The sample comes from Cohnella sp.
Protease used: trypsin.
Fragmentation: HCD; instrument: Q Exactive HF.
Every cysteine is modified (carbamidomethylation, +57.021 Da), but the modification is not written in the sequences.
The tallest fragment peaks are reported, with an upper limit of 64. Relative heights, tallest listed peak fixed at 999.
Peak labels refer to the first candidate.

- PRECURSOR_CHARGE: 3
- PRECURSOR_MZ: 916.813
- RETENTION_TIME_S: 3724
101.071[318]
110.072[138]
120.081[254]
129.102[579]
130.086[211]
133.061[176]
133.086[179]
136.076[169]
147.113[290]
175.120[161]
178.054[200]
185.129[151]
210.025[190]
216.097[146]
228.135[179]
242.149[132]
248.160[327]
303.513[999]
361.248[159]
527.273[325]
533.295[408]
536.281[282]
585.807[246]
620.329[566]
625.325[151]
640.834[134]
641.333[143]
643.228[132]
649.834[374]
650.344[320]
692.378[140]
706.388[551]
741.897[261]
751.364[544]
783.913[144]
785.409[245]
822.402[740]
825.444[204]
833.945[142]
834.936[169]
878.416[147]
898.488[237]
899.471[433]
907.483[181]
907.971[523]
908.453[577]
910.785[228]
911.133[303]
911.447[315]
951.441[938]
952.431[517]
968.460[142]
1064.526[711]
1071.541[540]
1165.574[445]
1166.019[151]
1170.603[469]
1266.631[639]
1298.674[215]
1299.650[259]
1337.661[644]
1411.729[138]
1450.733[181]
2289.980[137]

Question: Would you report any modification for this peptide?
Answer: No modifications to list.

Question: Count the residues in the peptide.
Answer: The peptide is 26 residues long.

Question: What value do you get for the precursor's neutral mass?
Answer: Result 2747.417 Da; calc: (m/z − 1.00728) × 3.

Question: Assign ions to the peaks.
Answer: y1 +K 147.113 | y2 +T 248.160 | y3 +I 361.248 | y5 +GD 533.295 | y6 +S 620.329 | y7 +M 751.364 | y8 +A 822.402 | y9 +E 951.441 | y10 +L 1064.526 | y11 +T 1165.574 | y12 +T 1266.631 | y13 +A 1337.661 | y14 +I 1450.733 | b7 785.409 | b10 +QSA 1071.541 | b10^2+ 536.281 | b11 +V 1170.603 | b11^2+ 585.807 | b12 +Q 1298.674 | b12^2+ 649.834 | b13 +I 1411.729 | b13^2+ 706.388 | b14^2+ +A 741.897 | b17^2+ +TTL 899.471 | y1-H2O 129.102 | y1-NH3 130.086 | b10-H2O^2+ 527.273 | b12-H2O^2+ 640.834 | b12-NH3^2+ 641.333 | b15-NH3^2+ 783.913 | b16-H2O^2+ 833.945 | precursor-NH3^3+ 911.133 | internal LA 185.129 | internal QS 216.097 | internal VQ 228.135 | internal QI 242.149 | immonium Q 101.071

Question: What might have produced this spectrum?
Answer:
- KLADQTQQSAVQIATTLEAMSGDITK | high, 99%

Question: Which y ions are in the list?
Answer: y1, y2, y3, y5, y6, y7, y8, y9, y10, y11, y12, y13 and y14.

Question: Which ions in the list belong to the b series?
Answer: b7, b10, b11, b12, b13, b14 and b17.

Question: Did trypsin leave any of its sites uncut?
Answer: 1; cleavage was missed after K1.